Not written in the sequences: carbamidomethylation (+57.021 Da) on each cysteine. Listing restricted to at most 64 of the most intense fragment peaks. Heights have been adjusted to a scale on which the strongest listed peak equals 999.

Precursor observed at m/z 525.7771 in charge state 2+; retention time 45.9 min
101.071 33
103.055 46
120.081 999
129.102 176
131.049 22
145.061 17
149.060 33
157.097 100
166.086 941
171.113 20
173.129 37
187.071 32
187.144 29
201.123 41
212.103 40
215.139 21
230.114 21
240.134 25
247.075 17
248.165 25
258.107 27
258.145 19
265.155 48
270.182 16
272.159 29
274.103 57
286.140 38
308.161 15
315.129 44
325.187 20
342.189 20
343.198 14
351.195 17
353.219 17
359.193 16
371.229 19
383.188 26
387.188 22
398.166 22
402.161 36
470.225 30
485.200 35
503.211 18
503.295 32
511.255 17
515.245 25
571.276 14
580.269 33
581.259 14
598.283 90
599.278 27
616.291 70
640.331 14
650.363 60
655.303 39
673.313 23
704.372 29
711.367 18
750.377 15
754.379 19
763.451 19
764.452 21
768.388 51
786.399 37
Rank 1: LSGEQTIGVF (confident, 99%)
Share of listed intensity explained: 81%
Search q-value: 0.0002
Cleavage: one end was not made by the enzyme
Fragment assignments:
120.081 → immonium F
166.086 → y1
129.102 → int(GV-28)
157.097 → int(GV)
598.283 → b6-18
616.291 → b6
274.103 → int(SGE)
768.388 → b8-18
265.155 → y2
315.129 → int(GEQ)
201.123 → b2
212.103 → int(QT-18)
786.399 → b8
173.129 → a2
402.161 → int(SGEQ)
101.071 → immonium Q
187.071 → int(GE)
187.144 → int(TI-28)
272.159 → int(TIG)
258.107 → int(EQ)
240.134 → b3-18
515.245 → b5
387.188 → b4
230.114 → int(QT)
215.139 → int(TI)
171.113 → int(IG)
325.187 → int(QTI-18)
258.145 → b3
371.229 → int(TIGV)
711.367 → b7-18
145.061 → int(SG)
270.182 → int(IGV)
359.193 → a4
343.198 → int(QTI)

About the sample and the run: Cleavage enzyme: trypsin. The mass spectrometer used was Q Exactive HF, with HCD as the fragmentation method.